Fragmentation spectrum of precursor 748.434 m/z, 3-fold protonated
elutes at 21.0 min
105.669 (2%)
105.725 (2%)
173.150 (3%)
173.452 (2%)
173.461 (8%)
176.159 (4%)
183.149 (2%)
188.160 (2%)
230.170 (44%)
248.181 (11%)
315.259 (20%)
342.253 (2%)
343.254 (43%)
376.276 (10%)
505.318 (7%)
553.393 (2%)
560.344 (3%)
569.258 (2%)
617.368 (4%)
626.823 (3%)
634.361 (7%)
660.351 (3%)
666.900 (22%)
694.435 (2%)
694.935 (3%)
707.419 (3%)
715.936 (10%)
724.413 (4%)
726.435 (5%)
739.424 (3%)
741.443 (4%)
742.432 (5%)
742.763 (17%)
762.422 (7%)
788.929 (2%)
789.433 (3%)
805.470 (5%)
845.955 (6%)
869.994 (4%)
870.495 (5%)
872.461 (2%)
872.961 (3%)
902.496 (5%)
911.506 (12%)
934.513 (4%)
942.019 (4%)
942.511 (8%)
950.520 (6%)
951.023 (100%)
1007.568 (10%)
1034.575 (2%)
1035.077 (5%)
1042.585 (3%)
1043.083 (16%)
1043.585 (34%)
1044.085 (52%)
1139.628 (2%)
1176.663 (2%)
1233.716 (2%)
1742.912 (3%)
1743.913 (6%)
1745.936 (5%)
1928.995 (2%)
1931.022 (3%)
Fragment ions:
  376.276 y1
  505.318 y2
  634.361 y3
  762.422 y4
  560.344 y5++
  1233.716 y6
  617.368 y6++
  666.900 y7++
  724.413 y8++
  788.929 y9++
  845.955 y10++
  902.496 y11++
  951.023 y12++
  343.254 b1
  553.393 b3
  911.506 b6
  741.443 b9++
  805.470 b10++
  869.994 b11++
  934.513 b12++
  942.019 y12-H2O++
  942.511 y12-NH3++
  315.259 a1
  742.432 p-H2O+++
  742.763 p-NH3+++
  569.258 internal PLNED
  230.170 whole tag
  789.433 y9++ 13C
  870.495 b11++ 13C
Assignment: (+229.16)-LPLNEDVNK(+229.16)QEEK(+229.16)
Confidence: firm
Next best: -
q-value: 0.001 | Organism: Homo sapiens | Precursor neutral mass: 2242.280 Da | Residues the ladder does not order: none

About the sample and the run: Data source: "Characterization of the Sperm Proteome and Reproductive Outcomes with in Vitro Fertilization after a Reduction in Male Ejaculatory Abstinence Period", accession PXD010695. The analysed material came from Homo sapiens. The sample: material: sperm from semen; clinical group: normal. Peptides were produced with trypsin as the protease. Instrument: Orbitrap Fusion; fragmentation: HCD.